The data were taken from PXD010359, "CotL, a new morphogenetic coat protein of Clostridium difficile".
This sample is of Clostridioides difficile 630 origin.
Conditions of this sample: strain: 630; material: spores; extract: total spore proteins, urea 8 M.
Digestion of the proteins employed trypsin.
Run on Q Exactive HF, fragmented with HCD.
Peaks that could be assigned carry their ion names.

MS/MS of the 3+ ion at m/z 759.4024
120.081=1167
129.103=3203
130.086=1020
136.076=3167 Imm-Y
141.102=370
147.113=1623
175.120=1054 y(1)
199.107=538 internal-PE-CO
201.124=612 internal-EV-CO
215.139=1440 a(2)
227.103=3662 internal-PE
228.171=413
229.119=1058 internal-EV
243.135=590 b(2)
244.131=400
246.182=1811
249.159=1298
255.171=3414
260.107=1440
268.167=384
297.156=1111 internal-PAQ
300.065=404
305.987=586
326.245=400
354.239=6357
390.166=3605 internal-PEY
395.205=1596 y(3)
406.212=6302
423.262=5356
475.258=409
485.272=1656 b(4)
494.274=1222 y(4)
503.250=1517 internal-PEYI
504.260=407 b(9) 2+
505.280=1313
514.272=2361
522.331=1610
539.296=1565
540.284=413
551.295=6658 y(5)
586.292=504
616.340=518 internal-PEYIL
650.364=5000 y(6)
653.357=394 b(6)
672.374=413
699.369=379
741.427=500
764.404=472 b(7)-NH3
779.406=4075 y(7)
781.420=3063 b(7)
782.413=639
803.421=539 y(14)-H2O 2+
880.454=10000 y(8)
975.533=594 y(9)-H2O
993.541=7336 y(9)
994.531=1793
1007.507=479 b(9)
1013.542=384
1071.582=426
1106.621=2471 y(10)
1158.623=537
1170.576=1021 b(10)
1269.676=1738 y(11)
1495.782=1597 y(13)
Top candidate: IEKNPAQPEYILTEVGVGYR
Match probability: 99%
Modifications: none
Chemical formula: C103H162N26O32
Theoretical neutral mass: 2275.1848 Da
Explained intensity: 58%
Backbone bonds with an ion: 14 of 19
Protein: Stage 0 sporulation protein A homolog (CD630_05210, Q188W8)
Taxon: Clostridioides difficile
Neutral mass: 2275.185 Da
Stretches of unproven order: I1-E2, K3-N4, P5-A6, P8-E9, G18-Y19